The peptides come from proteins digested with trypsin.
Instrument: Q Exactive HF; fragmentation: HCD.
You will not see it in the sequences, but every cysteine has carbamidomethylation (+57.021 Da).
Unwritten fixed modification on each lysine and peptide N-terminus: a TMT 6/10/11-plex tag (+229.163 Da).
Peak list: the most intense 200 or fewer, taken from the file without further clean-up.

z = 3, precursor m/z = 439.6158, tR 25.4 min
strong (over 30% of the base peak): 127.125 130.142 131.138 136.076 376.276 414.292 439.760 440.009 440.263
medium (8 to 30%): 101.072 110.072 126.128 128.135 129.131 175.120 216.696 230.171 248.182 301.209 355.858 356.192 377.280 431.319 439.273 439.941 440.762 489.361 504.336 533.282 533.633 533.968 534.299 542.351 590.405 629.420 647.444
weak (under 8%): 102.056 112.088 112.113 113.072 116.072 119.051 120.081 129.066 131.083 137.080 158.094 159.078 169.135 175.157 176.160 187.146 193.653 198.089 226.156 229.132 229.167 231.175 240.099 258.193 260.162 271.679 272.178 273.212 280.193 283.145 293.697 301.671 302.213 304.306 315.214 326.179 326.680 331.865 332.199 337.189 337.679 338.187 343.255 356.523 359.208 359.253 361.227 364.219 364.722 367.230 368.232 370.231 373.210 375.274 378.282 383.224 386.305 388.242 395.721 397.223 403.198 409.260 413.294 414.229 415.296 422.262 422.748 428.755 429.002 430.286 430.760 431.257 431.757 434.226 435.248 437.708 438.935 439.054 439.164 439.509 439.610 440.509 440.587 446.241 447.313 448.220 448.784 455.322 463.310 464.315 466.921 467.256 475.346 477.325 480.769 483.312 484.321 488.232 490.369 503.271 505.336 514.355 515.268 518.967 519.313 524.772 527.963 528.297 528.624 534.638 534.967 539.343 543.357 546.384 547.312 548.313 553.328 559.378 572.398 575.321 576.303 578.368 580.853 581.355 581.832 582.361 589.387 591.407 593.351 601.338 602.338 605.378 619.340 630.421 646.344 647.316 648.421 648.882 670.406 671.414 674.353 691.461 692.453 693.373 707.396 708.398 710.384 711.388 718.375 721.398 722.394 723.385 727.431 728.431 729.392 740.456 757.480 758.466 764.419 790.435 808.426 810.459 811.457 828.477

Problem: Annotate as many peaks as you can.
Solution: Imm-Q 101.072; reporter ion 126.128; reporter ion 127.125; reporter ion 128.135; reporter ion 129.131; reporter ion 130.142; reporter ion 131.138; intact tag 230.171; intact tag M+1 231.175; a1 273.212; b1 301.209; b1 M+1 302.213; y4-H2O++ 315.214; y1-NH3 359.253; y1 376.276; y1 M+1 377.280; y1 M+2 378.282; b2 414.292; b2 M+1 415.296; y2 489.361; y2 M+1 490.369; a3 514.355; b3 542.351; b3 M+1 543.357; y3-H2O 572.398; y3 590.405; y3 M+1 591.407; y4-H2O 629.420; y4-H2O M+1 630.421; b4 670.406; b4 M+1 671.414; b5 727.431; b5 M+1 728.431; y5-H2O 757.480; y5-NH3 758.466; b6-NH3 811.457; b6 828.477

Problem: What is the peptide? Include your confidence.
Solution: AIQQGTIK
Probability correct: 0.99